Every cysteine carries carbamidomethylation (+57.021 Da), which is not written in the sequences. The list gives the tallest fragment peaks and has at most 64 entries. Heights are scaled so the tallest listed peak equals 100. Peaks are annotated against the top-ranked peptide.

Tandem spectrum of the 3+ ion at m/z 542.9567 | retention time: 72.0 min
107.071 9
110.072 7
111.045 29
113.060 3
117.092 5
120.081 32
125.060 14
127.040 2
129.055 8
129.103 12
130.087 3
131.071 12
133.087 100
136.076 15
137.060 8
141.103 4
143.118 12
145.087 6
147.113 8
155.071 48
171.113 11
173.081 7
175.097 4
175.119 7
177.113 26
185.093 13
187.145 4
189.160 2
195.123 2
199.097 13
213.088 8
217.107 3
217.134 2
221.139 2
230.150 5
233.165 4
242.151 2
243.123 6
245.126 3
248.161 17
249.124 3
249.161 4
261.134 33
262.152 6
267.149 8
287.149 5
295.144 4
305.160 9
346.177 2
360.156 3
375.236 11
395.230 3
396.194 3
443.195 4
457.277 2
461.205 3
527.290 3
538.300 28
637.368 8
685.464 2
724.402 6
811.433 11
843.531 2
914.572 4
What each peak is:
175.12 → y1
262.15 → y2
375.24 → y3
538.30 → y4
637.37 → y5
724.40 → y6
811.43 → y7
527.29 → y8^2
213.09 → b2
360.16 → b3
461.21 → b4
245.13 → y2-NH3
443.20 → b4-H2O
185.09 → a2
346.18 → int. PFT
457.28 → int. TLK[GG]
120.08 → immonium F
136.08 → immonium Y
Best candidate: DPFTLK[GG]SSVYLSR
ID confidence: confident
Competing matches: nothing close
Modifications: a diglycine remnant of ubiquitin on K6
Formula: C73H115N19O23
Precursor mass error: +4.3 ppm
Source protein: Protein-tyrosine sulfotransferase 2 (TPST2, O60704)

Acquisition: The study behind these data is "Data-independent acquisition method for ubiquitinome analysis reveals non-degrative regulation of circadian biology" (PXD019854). The sample is from Homo sapiens. Sample conditions: strain: U2OS; material: cells; treatment: MG132 (proteasome inhibitor); dose: 10 µM; time: 4 h; medium: DMEM with 10% fetal bovine serum; extract: diGly (K-ε-GG) antibody enrichment; fraction: pool P1. Protein digestion was performed with trypsin. Tandem mass spectra were obtained on Q Exactive by means of HCD fragmentation.